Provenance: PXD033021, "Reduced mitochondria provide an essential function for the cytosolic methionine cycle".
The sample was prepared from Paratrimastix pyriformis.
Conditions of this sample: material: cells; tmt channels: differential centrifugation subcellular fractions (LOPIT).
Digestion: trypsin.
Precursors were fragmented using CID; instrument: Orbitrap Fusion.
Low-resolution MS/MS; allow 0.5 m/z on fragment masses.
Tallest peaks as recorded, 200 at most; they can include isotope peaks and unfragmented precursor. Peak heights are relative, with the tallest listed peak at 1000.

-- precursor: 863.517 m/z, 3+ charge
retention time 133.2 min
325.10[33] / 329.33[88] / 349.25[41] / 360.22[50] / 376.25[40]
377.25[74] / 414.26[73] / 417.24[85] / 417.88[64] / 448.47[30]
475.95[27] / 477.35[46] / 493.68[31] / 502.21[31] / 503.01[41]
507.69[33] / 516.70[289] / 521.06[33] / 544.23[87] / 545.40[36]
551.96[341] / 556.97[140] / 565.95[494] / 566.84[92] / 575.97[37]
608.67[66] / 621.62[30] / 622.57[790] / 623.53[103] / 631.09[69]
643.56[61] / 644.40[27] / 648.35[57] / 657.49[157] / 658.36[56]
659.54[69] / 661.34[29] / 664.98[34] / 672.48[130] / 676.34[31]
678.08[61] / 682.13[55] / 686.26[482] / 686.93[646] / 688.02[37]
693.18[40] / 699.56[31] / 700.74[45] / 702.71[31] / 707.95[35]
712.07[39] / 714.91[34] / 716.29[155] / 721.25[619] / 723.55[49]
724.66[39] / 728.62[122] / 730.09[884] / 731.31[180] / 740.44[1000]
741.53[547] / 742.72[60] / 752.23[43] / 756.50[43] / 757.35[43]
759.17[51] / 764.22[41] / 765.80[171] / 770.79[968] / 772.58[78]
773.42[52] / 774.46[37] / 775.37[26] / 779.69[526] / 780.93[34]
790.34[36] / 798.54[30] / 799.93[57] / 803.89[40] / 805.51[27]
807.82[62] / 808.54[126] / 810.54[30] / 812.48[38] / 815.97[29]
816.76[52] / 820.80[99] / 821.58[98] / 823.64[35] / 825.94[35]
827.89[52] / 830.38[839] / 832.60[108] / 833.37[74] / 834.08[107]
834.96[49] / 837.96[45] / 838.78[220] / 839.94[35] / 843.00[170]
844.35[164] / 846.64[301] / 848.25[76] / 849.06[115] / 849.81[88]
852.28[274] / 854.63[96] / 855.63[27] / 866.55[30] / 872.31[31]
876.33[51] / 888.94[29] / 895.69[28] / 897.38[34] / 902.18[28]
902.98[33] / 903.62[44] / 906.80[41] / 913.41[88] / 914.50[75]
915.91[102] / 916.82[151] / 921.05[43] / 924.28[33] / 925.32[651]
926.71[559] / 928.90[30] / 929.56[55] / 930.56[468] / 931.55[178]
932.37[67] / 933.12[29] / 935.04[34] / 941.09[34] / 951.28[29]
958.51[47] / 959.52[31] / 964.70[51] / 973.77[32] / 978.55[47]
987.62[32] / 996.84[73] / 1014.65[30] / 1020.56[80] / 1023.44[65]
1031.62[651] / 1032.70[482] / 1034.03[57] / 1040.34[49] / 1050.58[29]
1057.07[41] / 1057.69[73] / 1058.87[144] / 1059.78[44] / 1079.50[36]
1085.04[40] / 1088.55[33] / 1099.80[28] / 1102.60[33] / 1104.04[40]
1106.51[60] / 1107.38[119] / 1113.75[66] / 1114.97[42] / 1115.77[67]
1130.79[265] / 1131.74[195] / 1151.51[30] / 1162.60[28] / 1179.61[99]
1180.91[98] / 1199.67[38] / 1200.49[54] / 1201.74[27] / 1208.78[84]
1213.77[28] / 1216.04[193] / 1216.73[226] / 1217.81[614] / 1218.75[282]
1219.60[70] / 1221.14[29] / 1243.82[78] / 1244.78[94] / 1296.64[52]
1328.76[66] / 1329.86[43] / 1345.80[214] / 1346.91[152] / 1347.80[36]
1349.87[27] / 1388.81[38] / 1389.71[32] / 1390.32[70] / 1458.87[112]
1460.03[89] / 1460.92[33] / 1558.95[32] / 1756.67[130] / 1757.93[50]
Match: [TMT6plex]-FVK[TMT6plex]PTVIQSVTW[Trp->Kynurenin]PVALQGR
Confidence in the match: 0.85
PTMs: a TMT 6/10/11-plex tag on the N-terminus, a TMT 6/10/11-plex tag on K3 and oxidation to kynurenine on W12
Matched intensity: 43%
Backbone bonds with an ion: 11 of 18
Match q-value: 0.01
Protein's organism: Paratrimastix pyriformis
Measured neutral mass: 2587.529 Da
Order not fixed by the main ion series: V2-K3, P4-I7, S9-T11, G18-R19
Fragment matches: y7 at 740.44, y13^2 or b9^2 at 730.09, b11^2 or y15^2 at 830.38, b7^2 at 622.57, y9 or b5 at 1031.62, b12^2 at 925.32, b8^2 at 686.93, y11 at 1217.81, y7 13C at 741.53, y14^2 or b10^2 at 779.69, y10^2 or b6^2 at 565.95, y8 at 930.56, y9^2 or b5^2 at 516.70, y11 13C at 1218.75, b6 or y10 at 1130.79, y12 at 1345.80, y8 13C at 931.55, y12 13C at 1346.91, b15^2 at 1058.87, y10-18^2 or b6-18^2 at 556.97, y13 or b9 at 1458.87, b17^2 at 1179.61, y5 at 544.23, b3^2 at 417.24, b7 at 1243.82, b1 at 377.25, y6 at 643.56, y3 at 360.22, y5 13C at 545.40, y6 13C at 644.40